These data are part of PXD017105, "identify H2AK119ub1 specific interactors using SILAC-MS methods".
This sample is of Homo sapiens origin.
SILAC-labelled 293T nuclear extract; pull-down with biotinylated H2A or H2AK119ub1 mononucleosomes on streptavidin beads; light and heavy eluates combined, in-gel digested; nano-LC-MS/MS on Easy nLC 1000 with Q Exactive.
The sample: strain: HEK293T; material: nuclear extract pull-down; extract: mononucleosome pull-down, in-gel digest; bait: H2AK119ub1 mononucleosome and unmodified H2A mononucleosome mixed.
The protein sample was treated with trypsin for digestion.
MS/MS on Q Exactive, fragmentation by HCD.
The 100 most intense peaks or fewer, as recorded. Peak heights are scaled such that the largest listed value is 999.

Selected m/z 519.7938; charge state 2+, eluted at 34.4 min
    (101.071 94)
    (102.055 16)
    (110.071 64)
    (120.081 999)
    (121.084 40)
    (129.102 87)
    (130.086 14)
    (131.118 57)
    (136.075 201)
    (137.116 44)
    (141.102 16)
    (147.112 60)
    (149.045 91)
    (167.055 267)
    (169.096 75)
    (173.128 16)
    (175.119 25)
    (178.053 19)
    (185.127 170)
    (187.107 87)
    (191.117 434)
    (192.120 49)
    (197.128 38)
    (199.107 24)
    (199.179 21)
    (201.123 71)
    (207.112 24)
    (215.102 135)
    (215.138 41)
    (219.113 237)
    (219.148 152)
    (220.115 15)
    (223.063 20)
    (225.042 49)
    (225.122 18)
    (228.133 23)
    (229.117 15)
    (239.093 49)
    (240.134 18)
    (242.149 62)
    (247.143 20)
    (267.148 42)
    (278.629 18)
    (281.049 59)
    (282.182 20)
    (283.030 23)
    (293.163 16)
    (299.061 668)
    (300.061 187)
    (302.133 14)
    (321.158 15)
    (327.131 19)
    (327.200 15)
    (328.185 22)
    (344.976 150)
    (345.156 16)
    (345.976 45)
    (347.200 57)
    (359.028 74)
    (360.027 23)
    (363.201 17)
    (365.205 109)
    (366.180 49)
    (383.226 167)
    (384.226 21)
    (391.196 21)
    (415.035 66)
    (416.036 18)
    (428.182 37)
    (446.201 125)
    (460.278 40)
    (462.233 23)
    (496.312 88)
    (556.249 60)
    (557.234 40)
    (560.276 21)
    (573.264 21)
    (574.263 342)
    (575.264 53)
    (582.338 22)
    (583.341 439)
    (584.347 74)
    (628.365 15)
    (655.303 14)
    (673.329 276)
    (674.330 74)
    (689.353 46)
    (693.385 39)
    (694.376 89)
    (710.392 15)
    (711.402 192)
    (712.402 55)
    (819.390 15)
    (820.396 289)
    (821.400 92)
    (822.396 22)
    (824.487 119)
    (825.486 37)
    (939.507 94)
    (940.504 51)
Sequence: VDLQSLPTR[+10.0083], probability 99%
Chemical formula: C38[13C]6H77N9[15N]4O15 | Monoisotopic mass: 1037.5745 Da | Protein: Protein dpy-30 homolog (DPY30, Q9C005) | Organism: Homo sapiens
Assigned peaks:
- imm Q, 101.071
- y1, 185.127
- a2, 187.107
- b2, 215.102
- b3, 328.185
- y6-H2O++, 347.200
- y3, 383.226
- y3 M+1, 384.226
- y4, 496.312
- y5, 583.341
- y5 M+1, 584.347
- y6-H2O, 693.385
- y6-NH3, 694.376
- y6, 711.402
- y6 M+1, 712.402
- y7, 824.487
- y7 M+1, 825.486
- y8, 939.507
- y8 M+1, 940.504